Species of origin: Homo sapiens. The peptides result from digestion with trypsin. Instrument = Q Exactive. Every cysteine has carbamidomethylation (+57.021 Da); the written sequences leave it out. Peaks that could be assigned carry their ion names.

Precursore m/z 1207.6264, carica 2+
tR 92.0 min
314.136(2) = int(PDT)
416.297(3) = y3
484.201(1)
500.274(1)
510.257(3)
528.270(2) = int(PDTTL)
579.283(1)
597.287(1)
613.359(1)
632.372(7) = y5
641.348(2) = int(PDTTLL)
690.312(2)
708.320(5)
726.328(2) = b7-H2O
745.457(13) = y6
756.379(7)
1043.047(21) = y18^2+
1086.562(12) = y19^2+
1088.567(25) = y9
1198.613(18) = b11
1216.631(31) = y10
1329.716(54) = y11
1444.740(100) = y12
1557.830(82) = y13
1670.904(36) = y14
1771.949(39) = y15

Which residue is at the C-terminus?
K = lysine.

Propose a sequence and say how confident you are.
EISPDTTLLDLQNNDISELRK, 0.95

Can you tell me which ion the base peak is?
mz=1444.740; ion=y12; description=the last 12 residues (DLQNNDISELRK), charge 1+

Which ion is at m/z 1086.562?
m/z 1086.562 = y19^2+; the last 19 residues (SPDTTLLDLQNNDISELRK), charge 2+.